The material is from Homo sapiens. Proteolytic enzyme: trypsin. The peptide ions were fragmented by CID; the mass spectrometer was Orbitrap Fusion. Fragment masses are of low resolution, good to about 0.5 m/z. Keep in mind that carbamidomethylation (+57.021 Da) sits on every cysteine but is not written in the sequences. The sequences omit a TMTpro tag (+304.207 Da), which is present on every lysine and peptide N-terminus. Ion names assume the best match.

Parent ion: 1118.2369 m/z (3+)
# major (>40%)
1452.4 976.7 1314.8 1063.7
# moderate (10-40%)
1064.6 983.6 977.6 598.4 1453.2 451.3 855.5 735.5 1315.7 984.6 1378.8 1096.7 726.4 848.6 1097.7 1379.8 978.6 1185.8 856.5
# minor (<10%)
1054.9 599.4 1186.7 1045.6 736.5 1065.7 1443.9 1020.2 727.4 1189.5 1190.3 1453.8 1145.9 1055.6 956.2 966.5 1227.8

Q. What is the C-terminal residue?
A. K (lysine).

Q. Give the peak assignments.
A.
- 451.3: y1
- 598.4: y2
- 726.4: y3
- 855.5: y4
- 983.6: y5
- 1096.7: y6
- 1227.8: y7
- 1314.8: y8
- 1443.9: y9
- 1145.9: y16^2+
- 1189.5: y17^2+
- 735.5: b4
- 848.6: b5
- 976.7: b6
- 1378.8: b10
- 1020.2: b15^2+
- 1185.8: b18^2+
- 966.5: y5-NH3
- 1045.6: b7-H2O
- 1063.7: b7 or b16^2+
- 599.4: y2 M+1
- 727.4: y3 M+1
- 736.5: b4 M+1
- 856.5: y4 M+1
- 977.6: b6 M+1
- 984.6: y5 M+1
- 1097.7: y6 M+1
- 1315.7: y8 M+1
- 1379.8: b10 M+1

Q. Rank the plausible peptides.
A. VSMILQSPAFCEELESMIQEQFK [0.99]